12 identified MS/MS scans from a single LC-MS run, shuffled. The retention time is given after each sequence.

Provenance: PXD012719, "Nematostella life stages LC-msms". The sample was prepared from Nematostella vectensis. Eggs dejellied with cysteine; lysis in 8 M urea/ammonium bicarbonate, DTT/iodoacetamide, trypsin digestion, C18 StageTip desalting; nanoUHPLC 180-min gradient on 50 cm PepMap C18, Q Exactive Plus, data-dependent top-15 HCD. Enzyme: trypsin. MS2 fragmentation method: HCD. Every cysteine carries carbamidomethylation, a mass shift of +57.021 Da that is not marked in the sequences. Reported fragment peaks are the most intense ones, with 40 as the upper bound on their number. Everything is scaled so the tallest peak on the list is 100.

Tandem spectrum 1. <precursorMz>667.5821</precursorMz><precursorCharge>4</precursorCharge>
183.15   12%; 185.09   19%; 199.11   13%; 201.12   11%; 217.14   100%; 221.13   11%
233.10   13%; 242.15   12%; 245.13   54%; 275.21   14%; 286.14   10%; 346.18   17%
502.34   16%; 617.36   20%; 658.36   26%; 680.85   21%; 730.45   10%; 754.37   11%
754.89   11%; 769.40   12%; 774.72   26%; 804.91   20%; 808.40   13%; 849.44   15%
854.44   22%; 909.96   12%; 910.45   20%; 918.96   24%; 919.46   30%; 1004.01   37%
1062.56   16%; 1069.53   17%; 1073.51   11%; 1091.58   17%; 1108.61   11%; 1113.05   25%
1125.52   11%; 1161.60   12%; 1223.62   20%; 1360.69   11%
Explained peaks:
- y2, 275.21
- y4, 502.34
- y5, 617.36
- y6, 730.45
- y9, 1108.61
- y10, 1223.62
- y11, 1360.69
- y11++, 680.85
- y12++, 754.37
- y13++, 804.91
- y14++, 854.44
- y15++, 918.96
- y17++, 1004.01
- y18++, 1069.53
- y19++, 1113.05
- y20+++, 774.72
- y21+++, 808.40
- b2, 245.13
- b3, 346.18
- y9-NH3, 1091.58
- y15-H2O++, 909.96
- y15-NH3++, 910.45
- a2, 217.14
- PS internal, 185.09
- TP internal, 199.11
- VT internal, 201.12
- MT internal, 233.10
- TPS internal, 286.14
- y15++ iso1, 919.46
Top hit: IMTPSMGIEVTFHDYTNLDNLKK [high, 99%]
Recorded at 105.1 min

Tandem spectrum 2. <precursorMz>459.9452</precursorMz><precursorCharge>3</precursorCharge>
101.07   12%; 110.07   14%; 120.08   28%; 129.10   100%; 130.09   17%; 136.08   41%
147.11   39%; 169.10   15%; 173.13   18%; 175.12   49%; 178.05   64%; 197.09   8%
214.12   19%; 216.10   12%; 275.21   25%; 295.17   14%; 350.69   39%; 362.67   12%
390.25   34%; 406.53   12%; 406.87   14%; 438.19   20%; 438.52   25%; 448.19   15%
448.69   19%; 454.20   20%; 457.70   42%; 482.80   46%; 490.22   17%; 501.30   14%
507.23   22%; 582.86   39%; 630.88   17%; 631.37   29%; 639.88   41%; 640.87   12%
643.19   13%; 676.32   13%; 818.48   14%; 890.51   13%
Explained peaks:
- y1, 147.11
- y2, 275.21
- y4, 501.30
- y8++, 482.80
- y10++, 582.86
- y11++, 639.88
- b2, 214.12
- y1-H2O, 129.10
- y1-NH3, 130.09
- y11-H2O++, 630.88
- y11-NH3++, 631.37
- b2-NH3, 197.09
Top hit: VNTVPRPIPEKK [high, 99%]
Recorded at 46.5 min

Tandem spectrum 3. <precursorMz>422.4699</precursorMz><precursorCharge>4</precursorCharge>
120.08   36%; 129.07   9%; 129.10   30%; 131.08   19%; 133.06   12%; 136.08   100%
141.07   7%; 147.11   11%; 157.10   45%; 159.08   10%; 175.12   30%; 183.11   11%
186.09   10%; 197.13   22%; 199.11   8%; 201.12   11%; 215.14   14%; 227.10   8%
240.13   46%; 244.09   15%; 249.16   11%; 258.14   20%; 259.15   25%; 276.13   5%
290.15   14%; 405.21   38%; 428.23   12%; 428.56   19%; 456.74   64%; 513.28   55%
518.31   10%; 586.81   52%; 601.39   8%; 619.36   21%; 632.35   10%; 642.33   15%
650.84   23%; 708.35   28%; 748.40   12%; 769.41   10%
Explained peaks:
- y1, 175.12
- y2, 290.15
- y7++, 456.74
- y8++, 513.28
- y9++, 586.81
- y10++, 650.84
- y11++, 708.35
- b2, 159.08
- y10-NH3++, 642.33
- b2-H2O, 141.07
- a2, 131.08
- imm F, 120.08
Top hit: GTLDQFISHLREDR [high, 99%]
Recorded at 92.8 min

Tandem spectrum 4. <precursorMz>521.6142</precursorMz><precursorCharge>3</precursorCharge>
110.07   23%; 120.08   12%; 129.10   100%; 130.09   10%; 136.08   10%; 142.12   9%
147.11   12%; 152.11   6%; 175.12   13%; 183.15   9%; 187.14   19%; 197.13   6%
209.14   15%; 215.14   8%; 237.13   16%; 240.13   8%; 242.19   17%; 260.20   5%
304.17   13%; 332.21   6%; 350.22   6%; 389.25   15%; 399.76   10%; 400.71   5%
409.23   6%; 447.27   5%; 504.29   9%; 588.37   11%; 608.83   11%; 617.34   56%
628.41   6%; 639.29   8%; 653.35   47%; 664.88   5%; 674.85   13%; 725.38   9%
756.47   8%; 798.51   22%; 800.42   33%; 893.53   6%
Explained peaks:
- y1, 175.12
- y5, 628.41
- y6, 756.47
- y7, 893.53
- y7++, 447.27
- y8++, 504.29
- y10++, 617.34
- y11++, 674.85
- y12++, 725.38
- b2, 215.14
- y10-NH3++, 608.83
- b2-H2O, 197.13
- a2, 187.14
- imm H, 110.07
Top hit: LTDPENHQQLVLR [high, 99%]
Likely interfering peptide: HVICEKPITLNLK, 3+, precursor 522.30. Ions: y1 147.11, b2 237.13, y2 260.20, b3 350.22, y5 588.37, b5 639.29, y7 798.51
Recorded at 56.9 min

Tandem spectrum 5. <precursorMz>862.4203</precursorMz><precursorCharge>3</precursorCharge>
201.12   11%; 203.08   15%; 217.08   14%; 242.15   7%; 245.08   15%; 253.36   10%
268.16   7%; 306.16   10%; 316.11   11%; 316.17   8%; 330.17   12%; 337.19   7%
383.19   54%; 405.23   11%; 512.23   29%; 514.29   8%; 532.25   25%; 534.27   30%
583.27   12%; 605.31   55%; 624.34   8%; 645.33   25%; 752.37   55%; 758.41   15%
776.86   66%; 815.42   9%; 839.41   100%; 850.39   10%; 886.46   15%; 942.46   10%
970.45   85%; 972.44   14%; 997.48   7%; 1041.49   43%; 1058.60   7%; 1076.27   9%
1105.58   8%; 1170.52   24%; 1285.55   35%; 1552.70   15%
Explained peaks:
- y2, 306.16
- y3, 405.23
- y4, 534.27
- y5, 605.31
- y6, 752.37
- y7, 839.41
- y8, 970.45
- y9, 1041.49
- y10, 1170.52
- y11, 1285.55
- y14, 1552.70
- y14++, 776.86
- y15++, 850.39
- b2, 203.08
- b3, 316.17
- b5, 532.25
- b6, 645.33
- b7, 758.41
- b8, 815.42
- b9, 886.46
- y9-H2O++, 512.23
- IS internal, 201.12
- SE internal, 217.08
- LGA internal, 242.15
- DE internal, 245.08
- PGI internal, 268.16
- DEA internal, 316.11
- ISE internal, 330.17
- PGID internal, 383.19
- PGIDEA internal, 583.27
Top hit: AMISELLGAFPGIDEAMSFAEVMR [high, 99%]
Recorded at 172.3 min

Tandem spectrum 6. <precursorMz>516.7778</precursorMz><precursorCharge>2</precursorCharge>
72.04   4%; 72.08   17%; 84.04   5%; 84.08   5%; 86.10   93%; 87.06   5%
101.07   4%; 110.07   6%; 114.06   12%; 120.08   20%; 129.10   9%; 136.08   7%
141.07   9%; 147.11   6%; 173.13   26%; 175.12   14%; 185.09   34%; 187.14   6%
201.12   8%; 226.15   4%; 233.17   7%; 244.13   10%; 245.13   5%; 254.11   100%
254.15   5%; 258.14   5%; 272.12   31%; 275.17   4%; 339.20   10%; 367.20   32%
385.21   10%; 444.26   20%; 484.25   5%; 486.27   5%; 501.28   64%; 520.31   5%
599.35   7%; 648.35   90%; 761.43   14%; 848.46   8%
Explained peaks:
- y1, 175.12
- y4, 444.26
- y5, 501.28
- y6, 648.35
- y7, 761.43
- y8, 848.46
- b1, 114.06
- b2, 185.09
- b3, 272.12
- b4, 385.21
- y5-NH3, 484.25
- b3-H2O, 254.11
- b4-H2O, 367.20
- a3, 244.13
- SL-CO internal, 173.13
- SL internal, 201.12
- imm L/I, 86.10
- imm F, 120.08
Top hit: [Acetyl]-AASLFGPTAR [high, 99%]
Recorded at 99.8 min

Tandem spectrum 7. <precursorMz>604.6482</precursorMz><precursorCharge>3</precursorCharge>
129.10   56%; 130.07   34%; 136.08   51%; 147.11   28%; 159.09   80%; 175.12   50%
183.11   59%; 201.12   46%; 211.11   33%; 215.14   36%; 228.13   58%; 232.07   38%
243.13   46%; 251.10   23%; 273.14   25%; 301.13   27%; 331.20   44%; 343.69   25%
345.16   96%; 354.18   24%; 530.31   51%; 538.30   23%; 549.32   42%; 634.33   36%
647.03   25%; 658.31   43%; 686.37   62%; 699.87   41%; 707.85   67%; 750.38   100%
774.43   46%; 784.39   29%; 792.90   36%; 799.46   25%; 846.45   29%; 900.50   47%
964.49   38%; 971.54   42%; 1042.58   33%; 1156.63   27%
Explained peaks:
- y1, 175.12
- y4, 549.32
- y5, 686.37
- y5++, 343.69
- y6, 799.46
- y7, 900.50
- y8, 971.54
- y9, 1042.58
- y10, 1156.63
- y12++, 699.87
- y13++, 792.90
- b2, 228.13
- y11-NH3++, 634.33
- y13-NH3++, 784.39
- b2-NH3, 211.11
- imm W, 159.09
Top hit: INWNQNAATLHNFIR [high, 99%]
Recorded at 89.5 min

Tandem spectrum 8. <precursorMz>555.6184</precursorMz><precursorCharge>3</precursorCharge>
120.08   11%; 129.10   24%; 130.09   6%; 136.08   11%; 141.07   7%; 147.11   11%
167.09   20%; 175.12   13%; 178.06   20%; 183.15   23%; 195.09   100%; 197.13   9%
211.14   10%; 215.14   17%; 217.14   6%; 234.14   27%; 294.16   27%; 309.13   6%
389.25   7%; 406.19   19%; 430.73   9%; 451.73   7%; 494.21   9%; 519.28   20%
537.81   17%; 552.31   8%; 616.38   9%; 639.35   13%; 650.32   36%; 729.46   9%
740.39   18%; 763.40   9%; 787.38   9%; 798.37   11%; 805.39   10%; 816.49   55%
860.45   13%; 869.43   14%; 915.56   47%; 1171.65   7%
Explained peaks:
- y1, 147.11
- y2, 234.14
- y4, 406.19
- y5, 519.28
- y6, 650.32
- y7, 763.40
- y8, 860.45
- y8++, 430.73
- y11, 1171.65
- y14++, 740.39
- b6, 494.21
- b9, 805.39
- b10++, 451.73
- y1-H2O, 129.10
- y1-NH3, 130.09
- y4-NH3++, 195.09
- b9-H2O, 787.38
- PI-CO internal, 183.15
- IT-H2O internal, 197.13
- PI internal, 211.14
- IT internal, 215.14
- NGH internal, 309.13
Top hit: GGANGHPITPIMLGDSK [high, 99%]
Recorded at 64.3 min

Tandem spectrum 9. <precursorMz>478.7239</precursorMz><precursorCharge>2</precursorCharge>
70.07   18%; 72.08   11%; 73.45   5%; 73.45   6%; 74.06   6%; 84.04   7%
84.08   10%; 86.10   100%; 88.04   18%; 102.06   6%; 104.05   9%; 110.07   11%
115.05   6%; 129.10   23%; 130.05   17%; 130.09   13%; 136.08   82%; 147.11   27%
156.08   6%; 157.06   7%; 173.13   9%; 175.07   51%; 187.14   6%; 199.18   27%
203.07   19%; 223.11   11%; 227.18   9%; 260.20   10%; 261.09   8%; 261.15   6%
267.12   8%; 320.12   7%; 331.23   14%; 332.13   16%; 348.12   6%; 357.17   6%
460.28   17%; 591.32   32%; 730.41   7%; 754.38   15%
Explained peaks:
- y1, 147.11
- y2, 260.20
- y3, 331.23
- y4, 460.28
- y5, 591.32
- y6, 754.38
- b2, 203.07
- y1-H2O, 129.10
- y1-NH3, 130.09
- b3-H2O, 348.12
- a1, 88.04
- a2, 175.07
- ME internal, 261.09
- MEA internal, 332.13
- imm E-H2O, 84.04
- imm K-NH3, 84.08
- imm L/I, 86.10
- imm E, 102.06
- imm M, 104.05
- imm Y, 136.08
Top hit: DSYMEALK [high, 99%]
Recorded at 68.5 min

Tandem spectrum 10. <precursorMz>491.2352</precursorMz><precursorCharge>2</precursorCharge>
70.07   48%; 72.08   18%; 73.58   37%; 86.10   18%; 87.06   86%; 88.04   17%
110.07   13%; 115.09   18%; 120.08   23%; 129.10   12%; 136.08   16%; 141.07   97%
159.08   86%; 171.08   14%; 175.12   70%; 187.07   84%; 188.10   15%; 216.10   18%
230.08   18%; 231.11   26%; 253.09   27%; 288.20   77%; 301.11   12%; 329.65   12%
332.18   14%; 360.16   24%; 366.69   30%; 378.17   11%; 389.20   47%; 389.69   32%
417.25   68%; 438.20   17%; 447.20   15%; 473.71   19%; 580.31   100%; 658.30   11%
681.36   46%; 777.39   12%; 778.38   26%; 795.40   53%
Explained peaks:
- y1, 175.12
- y2, 288.20
- y3, 417.25
- y4, 580.31
- y5, 681.36
- y6, 795.40
- b2, 187.07
- b3, 301.11
- y5-H2O++, 332.18
- y6-H2O, 777.39
- y6-NH3, 778.38
- y6-H2O++, 389.20
- y6-NH3++, 389.69
- y7-NH3++, 447.20
- a2, 159.08
- NT-CO internal, 188.10
- NT internal, 216.10
- DN internal, 230.08
- imm L/I, 86.10
- imm N, 87.06
- imm D, 88.04
- imm Y, 136.08
Top hit: ADNTYELR [high, 99%]
Recorded at 50.9 min

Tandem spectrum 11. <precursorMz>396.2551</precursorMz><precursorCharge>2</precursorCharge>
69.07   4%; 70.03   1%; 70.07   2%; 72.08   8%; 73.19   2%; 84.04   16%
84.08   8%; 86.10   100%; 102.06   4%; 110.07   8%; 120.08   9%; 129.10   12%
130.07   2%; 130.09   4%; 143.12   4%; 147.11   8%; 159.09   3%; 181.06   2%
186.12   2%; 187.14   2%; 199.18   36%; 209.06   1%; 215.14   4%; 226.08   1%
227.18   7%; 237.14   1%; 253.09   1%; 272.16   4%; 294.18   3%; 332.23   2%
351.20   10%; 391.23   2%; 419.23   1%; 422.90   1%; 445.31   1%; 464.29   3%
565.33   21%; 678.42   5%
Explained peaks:
- y1, 147.11
- y2, 294.18
- y3, 351.20
- y4, 464.29
- y5, 565.33
- y6, 678.42
- b2, 227.18
- y1-H2O, 129.10
- y1-NH3, 130.09
- a2, 199.18
- IT-CO internal, 187.14
- IT internal, 215.14
- TLG internal, 272.16
- TLGF internal, 419.23
- imm K-NH3, 84.08
- imm L/I, 86.10
- imm F, 120.08
Top hit: IITLGFK [high, 99%]
Recorded at 79.5 min

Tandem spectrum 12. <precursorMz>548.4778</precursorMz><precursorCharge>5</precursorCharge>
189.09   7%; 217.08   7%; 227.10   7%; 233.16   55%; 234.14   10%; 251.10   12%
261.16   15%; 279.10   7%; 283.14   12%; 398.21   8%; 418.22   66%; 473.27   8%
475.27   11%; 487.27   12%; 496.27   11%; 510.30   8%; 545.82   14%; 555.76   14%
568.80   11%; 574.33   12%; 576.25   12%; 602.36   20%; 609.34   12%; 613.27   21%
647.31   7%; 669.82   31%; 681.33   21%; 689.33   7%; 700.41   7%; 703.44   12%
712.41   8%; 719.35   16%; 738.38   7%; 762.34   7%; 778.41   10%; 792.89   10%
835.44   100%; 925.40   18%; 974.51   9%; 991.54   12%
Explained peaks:
- y2, 234.14
- y5, 647.31
- y6, 762.34
- y7, 925.40
- y9++, 555.76
- y10++, 613.27
- y11++, 669.82
- y12++, 719.35
- y13++, 792.89
- b7++, 398.21
- b9, 991.54
- b9++, 496.27
- b6-NH3, 681.33
- b9-NH3, 974.51
- b9-H2O++, 487.27
- b10-H2O++, 568.80
Top hit: QYLHVGPPVYFVLDGKYDFEHSK [high, 99%]
Recorded at 98.7 min